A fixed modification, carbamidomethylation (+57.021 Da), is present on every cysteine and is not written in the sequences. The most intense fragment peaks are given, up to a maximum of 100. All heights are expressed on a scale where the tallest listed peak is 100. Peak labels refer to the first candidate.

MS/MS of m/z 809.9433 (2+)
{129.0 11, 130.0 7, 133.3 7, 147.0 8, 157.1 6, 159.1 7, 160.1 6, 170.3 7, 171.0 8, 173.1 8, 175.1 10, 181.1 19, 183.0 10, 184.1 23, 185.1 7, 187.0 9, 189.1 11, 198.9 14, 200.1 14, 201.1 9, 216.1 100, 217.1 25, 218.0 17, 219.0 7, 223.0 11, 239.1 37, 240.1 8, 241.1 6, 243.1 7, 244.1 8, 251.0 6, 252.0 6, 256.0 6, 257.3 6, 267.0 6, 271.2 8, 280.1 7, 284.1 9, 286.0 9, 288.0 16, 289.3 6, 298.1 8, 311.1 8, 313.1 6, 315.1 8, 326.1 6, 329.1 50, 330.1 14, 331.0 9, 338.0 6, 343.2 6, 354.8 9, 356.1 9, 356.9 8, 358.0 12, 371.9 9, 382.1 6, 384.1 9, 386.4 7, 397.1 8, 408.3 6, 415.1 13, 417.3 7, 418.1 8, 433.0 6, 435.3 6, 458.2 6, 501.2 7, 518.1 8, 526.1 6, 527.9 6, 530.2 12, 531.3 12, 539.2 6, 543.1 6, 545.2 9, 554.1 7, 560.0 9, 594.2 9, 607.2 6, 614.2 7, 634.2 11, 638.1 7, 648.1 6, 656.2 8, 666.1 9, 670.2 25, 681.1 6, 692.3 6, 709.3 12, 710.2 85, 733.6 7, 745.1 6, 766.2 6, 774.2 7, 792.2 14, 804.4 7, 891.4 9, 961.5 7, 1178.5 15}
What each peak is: [(129.0, "y1-H2O"), (147.0, "y1"), (198.9, "b2-NH3"), (216.1, "b2"), (311.1, "b3-H2O"), (329.1, "b3"), (418.1, "y4"), (710.2, "b7-H2O"), (804.4, "y8"), (891.4, "y9"), (961.5, "a10")]
Leading candidate: SQILSQASSSVLAQ[+0.9840]AK
Confidence: fairly confident
Modified residues: deamidation on Q14
Calculated mass: 1617.8574 Da
Precursor mass error: +9.1 ppm
Share of listed intensity explained: 27%
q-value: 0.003
Source protein: Flagellin D (flaD, P0C6C6)
Residues: 351-366
Neutral mass: 1617.872 Da
Residues whose order the peaks leave open: S1-Q2, L4-A7, S9-L12, A13-A15

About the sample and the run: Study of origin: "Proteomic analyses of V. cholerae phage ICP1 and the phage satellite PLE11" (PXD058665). The study covers Vibrio cholerae O1 biovar El Tor str. N16961 and Vibrio phage ICP1_2006_E. Experimental condition: strain: ICP1_2006_Dha_E deltaCRISPR deltacas2-3; material: purified ICP1 virions; genotype: PLE-negative host; treatment: infection with ICP1_2006_Dha_E deltaCRISPR deltacas2-3 at MOI 2.5. Protein digestion was performed with trypsin. Setup: Orbitrap Fusion Lumos, HCD. Fragments were measured at unit resolution, so match them within 0.5 m/z.